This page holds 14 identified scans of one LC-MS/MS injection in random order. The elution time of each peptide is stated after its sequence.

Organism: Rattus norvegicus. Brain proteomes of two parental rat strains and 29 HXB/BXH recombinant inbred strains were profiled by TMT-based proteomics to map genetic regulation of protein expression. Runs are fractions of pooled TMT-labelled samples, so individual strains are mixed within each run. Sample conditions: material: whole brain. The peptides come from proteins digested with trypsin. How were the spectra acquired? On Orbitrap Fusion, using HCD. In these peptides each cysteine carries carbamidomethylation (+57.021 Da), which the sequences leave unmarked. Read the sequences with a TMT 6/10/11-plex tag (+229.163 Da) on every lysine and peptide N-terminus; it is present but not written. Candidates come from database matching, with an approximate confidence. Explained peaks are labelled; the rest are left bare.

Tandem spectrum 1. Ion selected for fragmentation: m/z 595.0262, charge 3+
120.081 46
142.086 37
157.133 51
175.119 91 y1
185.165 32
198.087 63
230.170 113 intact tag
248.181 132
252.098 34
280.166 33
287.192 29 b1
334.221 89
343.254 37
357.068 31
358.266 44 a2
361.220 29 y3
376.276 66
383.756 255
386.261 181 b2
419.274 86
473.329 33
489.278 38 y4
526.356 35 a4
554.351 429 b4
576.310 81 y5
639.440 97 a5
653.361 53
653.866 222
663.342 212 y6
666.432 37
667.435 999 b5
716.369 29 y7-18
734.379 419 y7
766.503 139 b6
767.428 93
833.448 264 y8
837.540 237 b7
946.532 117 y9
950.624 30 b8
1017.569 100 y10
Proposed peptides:
#1 GVPALVALVASSQSVR (prob. 99%)
Retention time: 58.1 min

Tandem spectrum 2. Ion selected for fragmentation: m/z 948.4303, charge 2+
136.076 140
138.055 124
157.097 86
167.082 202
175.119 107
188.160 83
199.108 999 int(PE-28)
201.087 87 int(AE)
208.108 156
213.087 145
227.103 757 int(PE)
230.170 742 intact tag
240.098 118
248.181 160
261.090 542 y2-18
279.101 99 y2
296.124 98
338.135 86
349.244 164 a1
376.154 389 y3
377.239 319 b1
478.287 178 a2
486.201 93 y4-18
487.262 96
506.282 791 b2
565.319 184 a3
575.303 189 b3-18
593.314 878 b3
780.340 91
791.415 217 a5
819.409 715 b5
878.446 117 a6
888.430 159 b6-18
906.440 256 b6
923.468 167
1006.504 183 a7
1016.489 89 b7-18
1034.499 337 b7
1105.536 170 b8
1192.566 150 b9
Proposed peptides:
#1 FESPESQASAEQPEM (prob. 99%)
Retention time: 36.0 min

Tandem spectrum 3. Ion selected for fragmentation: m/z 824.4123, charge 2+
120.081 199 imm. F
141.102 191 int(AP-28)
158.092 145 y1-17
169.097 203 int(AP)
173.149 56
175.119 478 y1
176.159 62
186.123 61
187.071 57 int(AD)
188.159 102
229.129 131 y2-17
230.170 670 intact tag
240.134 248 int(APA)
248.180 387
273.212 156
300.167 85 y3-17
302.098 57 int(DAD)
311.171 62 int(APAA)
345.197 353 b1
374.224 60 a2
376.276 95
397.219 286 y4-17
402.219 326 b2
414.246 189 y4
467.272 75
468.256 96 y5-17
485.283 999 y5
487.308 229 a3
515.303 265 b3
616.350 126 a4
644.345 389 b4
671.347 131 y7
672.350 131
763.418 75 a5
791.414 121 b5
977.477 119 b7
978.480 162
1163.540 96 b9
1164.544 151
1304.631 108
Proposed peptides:
#1 DGLEFADADAPAAR (prob. 99%)
Retention time: 32.6 min

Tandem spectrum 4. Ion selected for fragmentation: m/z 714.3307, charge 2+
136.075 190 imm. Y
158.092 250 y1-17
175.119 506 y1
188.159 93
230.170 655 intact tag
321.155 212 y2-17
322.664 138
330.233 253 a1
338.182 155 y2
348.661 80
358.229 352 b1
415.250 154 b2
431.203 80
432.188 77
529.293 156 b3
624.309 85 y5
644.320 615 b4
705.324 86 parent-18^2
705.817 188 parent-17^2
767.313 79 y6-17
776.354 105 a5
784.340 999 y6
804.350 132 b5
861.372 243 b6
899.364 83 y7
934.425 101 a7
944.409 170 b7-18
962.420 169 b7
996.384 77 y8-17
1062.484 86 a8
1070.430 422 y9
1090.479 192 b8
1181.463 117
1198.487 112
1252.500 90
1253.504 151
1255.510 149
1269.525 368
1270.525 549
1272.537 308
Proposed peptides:
#1 QGNDCGTQYR (prob. 99%)
Retention time: 10.6 min

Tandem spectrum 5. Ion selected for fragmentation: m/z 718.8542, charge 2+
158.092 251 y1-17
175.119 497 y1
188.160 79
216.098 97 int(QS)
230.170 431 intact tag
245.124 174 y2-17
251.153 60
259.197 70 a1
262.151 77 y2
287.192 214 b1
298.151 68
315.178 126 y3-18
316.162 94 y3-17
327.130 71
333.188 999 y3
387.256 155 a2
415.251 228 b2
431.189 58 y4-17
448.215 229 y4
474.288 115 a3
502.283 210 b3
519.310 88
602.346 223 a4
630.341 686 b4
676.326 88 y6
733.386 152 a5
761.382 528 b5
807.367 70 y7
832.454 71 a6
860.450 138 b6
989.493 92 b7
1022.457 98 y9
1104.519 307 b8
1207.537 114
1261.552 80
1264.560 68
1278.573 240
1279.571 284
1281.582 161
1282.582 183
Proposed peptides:
#1 GQSQMVEDASR (prob. 99%)
Retention time: 15.0 min

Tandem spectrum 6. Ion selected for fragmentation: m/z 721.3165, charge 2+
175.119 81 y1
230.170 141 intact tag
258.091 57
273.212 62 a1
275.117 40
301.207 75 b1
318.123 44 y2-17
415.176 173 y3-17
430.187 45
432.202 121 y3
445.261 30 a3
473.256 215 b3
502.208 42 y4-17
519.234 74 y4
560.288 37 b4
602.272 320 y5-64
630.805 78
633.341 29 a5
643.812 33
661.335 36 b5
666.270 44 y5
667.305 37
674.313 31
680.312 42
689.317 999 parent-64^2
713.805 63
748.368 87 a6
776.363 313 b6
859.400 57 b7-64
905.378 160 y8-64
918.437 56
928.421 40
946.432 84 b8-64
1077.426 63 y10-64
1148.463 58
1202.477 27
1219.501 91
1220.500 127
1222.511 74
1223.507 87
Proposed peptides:
#1 AGDSTDM(ox)SPCR (prob. 99%)
Retention time: 10.5 min

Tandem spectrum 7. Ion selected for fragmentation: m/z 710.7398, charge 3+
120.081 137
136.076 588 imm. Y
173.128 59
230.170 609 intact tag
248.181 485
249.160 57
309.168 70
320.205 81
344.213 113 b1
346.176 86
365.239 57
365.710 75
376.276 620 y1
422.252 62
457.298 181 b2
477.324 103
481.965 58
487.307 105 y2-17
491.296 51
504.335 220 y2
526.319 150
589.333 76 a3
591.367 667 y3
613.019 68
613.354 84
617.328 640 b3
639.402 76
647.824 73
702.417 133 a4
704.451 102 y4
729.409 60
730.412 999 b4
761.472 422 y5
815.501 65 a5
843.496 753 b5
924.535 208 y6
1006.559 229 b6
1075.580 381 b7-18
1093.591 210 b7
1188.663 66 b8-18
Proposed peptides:
#1 NLCLLYSLYGISQK (prob. 99%)
Retention time: 60.5 min

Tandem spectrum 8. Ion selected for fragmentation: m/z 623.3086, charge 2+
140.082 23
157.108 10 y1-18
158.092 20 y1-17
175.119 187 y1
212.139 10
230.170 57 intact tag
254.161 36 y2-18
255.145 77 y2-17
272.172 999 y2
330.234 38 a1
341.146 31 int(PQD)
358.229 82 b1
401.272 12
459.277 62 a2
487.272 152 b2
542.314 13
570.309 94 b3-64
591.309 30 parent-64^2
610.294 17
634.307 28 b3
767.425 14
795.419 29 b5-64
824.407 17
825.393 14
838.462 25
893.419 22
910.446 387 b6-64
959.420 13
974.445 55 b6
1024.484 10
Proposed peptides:
#1 QEM(ox)PQDPR (prob. 99%)
Retention time: 10.5 min

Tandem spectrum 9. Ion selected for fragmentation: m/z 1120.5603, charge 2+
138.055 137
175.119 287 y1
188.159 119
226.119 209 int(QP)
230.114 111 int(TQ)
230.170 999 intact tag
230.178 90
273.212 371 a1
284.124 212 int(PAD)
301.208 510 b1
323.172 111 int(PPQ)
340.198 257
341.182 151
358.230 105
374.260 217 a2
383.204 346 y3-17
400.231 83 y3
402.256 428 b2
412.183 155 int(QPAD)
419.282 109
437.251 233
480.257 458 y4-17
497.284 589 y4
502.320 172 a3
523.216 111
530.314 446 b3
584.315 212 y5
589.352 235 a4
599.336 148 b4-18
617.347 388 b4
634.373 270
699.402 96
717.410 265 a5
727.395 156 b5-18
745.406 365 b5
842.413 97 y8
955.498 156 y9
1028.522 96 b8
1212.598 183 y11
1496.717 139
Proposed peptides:
#1 ATQSQPADQELGSNSPPQR (prob. 99%)
Retention time: 17.0 min

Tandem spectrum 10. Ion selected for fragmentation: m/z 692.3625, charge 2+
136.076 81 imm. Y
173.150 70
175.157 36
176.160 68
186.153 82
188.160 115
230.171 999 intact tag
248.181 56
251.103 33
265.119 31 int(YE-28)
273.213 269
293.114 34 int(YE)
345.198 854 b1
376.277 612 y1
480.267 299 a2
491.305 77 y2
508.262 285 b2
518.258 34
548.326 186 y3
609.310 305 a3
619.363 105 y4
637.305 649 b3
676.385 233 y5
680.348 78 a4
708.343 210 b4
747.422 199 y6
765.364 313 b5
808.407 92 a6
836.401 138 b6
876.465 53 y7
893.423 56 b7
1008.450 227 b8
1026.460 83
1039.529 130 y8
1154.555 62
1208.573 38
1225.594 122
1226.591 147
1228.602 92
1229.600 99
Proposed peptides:
#1 DYEAGAGDK (prob. 99%)
Retention time: 17.4 min

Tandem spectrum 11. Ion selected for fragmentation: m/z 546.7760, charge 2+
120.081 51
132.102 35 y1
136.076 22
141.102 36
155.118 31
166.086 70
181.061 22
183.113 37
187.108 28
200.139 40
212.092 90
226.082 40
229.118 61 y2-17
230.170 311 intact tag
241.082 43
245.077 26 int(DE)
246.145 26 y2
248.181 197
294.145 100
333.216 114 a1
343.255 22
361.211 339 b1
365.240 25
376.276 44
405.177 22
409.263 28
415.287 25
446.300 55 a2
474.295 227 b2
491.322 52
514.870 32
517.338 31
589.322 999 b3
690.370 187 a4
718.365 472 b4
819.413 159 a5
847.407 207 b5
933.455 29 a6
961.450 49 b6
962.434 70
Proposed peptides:
#1 MLDEENI (prob. 99%)
Retention time: 39.4 min

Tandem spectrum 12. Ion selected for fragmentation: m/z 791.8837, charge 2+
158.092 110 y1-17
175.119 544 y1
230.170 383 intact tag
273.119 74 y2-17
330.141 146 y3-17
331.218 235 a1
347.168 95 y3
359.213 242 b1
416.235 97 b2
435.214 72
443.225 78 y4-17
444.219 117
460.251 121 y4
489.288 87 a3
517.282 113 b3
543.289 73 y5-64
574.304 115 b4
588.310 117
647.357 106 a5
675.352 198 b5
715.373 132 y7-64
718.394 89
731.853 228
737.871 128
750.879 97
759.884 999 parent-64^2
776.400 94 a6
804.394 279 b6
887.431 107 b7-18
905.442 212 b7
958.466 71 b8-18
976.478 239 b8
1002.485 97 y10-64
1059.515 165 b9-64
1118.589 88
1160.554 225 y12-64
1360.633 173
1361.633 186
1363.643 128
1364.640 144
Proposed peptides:
#1 EGTGTETAM(ox)IGDR (prob. 99%)
Retention time: 16.2 min

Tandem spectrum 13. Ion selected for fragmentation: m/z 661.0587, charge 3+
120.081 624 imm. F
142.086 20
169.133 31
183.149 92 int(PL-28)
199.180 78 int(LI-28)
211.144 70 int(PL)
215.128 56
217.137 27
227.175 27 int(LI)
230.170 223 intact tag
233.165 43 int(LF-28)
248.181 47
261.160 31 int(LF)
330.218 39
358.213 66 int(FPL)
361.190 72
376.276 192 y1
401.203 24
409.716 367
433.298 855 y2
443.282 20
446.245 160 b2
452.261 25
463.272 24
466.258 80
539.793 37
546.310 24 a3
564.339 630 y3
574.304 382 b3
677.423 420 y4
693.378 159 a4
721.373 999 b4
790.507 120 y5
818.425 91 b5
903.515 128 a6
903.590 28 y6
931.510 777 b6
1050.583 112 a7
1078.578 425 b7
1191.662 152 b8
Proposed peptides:
#1 TDQFPLFLIIMGK (prob. 99%)
Retention time: 65.3 min

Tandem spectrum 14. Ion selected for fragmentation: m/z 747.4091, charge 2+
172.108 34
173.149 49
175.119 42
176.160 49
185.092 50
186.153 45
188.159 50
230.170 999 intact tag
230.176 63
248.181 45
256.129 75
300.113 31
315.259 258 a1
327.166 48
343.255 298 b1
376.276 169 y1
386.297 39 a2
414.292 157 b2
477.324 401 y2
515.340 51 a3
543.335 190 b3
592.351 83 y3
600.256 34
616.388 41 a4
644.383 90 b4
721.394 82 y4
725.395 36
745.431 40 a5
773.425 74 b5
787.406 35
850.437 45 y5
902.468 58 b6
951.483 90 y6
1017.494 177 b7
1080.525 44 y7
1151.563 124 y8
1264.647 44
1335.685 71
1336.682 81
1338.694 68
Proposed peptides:
#1 IAETEEDTK (prob. 99%)
Retention time: 21.3 min